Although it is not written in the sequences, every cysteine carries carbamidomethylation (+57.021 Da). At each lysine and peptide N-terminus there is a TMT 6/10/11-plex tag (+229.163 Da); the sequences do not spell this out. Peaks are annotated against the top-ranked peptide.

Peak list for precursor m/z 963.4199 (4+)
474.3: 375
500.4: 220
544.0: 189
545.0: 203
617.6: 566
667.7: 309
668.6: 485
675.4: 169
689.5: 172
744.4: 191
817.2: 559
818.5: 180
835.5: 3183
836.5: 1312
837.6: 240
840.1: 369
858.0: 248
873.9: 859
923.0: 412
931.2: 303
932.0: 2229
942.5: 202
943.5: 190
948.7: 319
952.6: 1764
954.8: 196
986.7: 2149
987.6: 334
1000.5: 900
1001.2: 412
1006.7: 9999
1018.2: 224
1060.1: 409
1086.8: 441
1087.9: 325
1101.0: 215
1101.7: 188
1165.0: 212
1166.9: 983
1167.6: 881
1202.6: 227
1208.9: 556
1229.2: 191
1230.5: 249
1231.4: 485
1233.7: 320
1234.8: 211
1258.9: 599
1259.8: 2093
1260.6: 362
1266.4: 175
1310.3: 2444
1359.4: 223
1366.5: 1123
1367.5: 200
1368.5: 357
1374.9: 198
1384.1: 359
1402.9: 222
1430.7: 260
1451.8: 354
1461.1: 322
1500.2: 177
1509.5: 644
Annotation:
- 835.5: b5
- 836.5: b5 isotope
- 858.0: y15^2
- 1000.5: y28-NH3^3 or y28-H2O^3
- 1166.9: y20^2
- 1230.5: y22^2
- 1258.9: y23^2
- 1310.3: y12
Proposed sequence: AICTCPPGFTGGACDQDVDECSIGANPCEHLGR
Chance of being right: 90%
Mods: only the fixed ones
Share of listed intensity explained: 22%
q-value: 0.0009
Precursor neutral mass: 3849.650 Da

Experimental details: The sample material stems from Homo sapiens. Conditions of this sample: run type: fraction series; strain: Jurkat; material: cells; health: T-cell acute lymphoblastic leukemia cell line; time: 4 hours; tmt channels: vehicle (DMSO) x3, ALV1 1 µM, ALV2 1 µM; fraction: 17. For digestion, trypsin was used. The peptide ions were fragmented by CID; the mass spectrometer was Orbitrap Fusion Lumos. Low-resolution MS/MS; allow 0.5 m/z on fragment masses.